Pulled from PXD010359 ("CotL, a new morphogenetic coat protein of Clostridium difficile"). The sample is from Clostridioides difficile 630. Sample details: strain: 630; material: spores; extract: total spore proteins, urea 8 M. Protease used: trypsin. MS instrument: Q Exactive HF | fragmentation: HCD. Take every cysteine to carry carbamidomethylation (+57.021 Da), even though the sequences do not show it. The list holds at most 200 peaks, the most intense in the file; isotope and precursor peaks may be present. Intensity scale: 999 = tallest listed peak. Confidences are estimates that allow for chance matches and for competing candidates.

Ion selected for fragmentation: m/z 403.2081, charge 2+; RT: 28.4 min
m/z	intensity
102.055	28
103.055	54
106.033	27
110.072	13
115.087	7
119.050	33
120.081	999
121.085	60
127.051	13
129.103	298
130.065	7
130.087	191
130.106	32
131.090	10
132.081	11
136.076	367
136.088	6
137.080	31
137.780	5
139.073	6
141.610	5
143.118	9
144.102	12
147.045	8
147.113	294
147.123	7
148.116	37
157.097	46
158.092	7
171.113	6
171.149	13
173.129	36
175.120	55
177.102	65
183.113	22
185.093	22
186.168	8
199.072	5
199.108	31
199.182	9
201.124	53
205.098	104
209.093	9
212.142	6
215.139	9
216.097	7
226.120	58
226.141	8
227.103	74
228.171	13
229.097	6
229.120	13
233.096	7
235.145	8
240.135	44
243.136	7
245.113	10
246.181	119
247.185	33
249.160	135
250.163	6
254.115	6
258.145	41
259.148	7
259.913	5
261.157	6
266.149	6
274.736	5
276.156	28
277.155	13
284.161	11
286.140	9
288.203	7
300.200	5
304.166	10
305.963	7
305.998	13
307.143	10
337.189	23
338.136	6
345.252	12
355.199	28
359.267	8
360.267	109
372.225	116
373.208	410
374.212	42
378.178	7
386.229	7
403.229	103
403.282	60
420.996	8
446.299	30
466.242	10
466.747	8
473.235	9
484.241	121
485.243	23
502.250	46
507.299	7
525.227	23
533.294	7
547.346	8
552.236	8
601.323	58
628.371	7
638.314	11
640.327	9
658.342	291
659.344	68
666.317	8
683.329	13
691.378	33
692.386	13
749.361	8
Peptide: FGVEPEK
Confidence in the match: secure, 99%
Next best: nothing close
Formula: C37H56N8O12
Theoretical neutral mass: 804.4018 Da
Error: -0.2 ppm
Explained intensity: 63%
Bond coverage: 6 of 6
Source protein: Amino acid racemase (CD630_28190, Q183Q8)
Protein's organism: Clostridioides difficile
Precursor neutral mass: 804.402 Da
Annotation:
| m/z | ion |
|---|---|
| 147.113 | y1 |
| 276.156 | y2 |
| 373.208 | y3 |
| 502.250 | y4 |
| 601.323 | y5 |
| 658.342 | y6 |
| 205.098 | b2 |
| 304.166 | b3 |
| 129.103 | y1-H2O |
| 130.087 | y1-NH3 |
| 258.145 | y2-H2O |
| 355.199 | y3-H2O |
| 484.241 | y4-H2O |
| 640.327 | y6-H2O |
| 177.102 | a2 |
| 157.097 | GV internal |
| 199.108 | EP-CO internal |
| 201.124 | VE-CO internal |
| 209.093 | EP-H2O internal |
| 227.103 | EP internal |
| 229.120 | VE internal |
| 286.140 | GVE internal |
| 102.055 | immonium E |
| 120.081 | immonium F |
| 121.085 | immonium F iso1 |
| 130.106 | y1-H2O iso1 |
| 131.090 | y1-NH3 iso1 |
| 148.116 | y1 iso1 |
| 259.148 | y2-H2O iso1 |
| 374.212 | y3 iso1 |
| 485.243 | y4-H2O iso1 |
| 659.344 | y6 iso1 |